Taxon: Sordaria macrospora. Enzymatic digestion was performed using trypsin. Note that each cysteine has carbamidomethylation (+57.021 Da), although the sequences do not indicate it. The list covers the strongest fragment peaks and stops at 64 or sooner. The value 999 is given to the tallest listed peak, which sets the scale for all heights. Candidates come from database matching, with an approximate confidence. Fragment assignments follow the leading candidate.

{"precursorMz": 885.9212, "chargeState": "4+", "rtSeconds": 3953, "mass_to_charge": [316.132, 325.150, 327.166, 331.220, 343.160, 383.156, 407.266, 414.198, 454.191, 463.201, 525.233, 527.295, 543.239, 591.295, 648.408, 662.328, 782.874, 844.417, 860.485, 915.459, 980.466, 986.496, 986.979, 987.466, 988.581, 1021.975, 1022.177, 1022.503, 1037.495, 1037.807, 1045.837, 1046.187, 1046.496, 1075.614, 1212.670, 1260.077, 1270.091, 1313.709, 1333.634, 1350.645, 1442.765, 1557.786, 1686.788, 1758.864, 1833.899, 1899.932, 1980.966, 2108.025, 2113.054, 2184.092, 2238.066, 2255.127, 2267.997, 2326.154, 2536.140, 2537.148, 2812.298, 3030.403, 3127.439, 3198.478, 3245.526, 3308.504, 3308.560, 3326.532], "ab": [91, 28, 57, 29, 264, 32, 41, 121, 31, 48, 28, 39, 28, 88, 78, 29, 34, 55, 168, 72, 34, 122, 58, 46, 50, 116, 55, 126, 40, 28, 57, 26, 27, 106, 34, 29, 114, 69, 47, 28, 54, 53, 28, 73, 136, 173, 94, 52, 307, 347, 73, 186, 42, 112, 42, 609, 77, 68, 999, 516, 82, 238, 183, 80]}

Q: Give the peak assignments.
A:
m/z 3127.439: y26
m/z 2537.148: y21
m/z 3198.478: y27
m/z 343.160: b3
m/z 3308.560: y28-H2O
m/z 860.485: y7
m/z 1833.899: y15
m/z 414.198: b4
m/z 1075.614: y9
m/z 1980.966: y16
m/z 316.132: int(PAM[+15.9949])
m/z 591.295: int(PAM[+15.9949]FK)
m/z 3326.532: y28
m/z 648.408: y5
m/z 2238.066: y18
m/z 1313.709: y11
m/z 3030.403: y25
m/z 1442.765: y12
m/z 1557.786: y13
m/z 988.581: y8
m/z 463.201: int(PAM[+15.9949]F)
m/z 987.466: b9-NH3
m/z 407.266: y3
m/z 1212.670: y10
m/z 1260.077: y21-H2O++
m/z 325.150: b3-H2O
m/z 1046.496: y17-NH3++

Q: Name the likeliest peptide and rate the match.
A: DVQAPAM[+15.9949]FKPSDEQFFEDETHSKPDIQFLK
Estimated confidence: almost certain, 99%